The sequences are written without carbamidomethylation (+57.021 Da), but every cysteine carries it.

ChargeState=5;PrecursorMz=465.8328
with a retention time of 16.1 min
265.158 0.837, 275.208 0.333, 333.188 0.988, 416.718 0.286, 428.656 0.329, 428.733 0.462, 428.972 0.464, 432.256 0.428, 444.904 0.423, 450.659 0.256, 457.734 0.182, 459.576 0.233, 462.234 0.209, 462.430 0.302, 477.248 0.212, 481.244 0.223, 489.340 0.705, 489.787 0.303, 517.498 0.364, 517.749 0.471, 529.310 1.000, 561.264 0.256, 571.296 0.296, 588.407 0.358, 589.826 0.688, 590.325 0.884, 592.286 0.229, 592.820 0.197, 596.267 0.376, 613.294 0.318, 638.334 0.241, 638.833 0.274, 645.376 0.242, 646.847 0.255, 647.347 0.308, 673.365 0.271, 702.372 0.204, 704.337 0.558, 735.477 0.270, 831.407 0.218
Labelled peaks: 333.19: y3, 432.26: y4, 529.31: y5, 265.16: y5²⁺, 571.30: y14³⁺, 481.24: b4-H2O, 596.27: b5-H2O, 462.23: prec-H2O⁵⁺, 462.43: prec-NH3⁵⁺
Candidate peptides:
  QIQEDPWHRADEKYPVGTR, 0.60
Precursor neutral mass: 2324.128 Da

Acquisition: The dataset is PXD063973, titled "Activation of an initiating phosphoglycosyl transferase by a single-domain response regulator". The biological material was derived from Myxococcus xanthus DK 1622. Recorded for this sample: strain: DK1622 background; material: cells. Digestion: trypsin. Which instrument and fragmentation? Orbitrap Exploris 480 and HCD.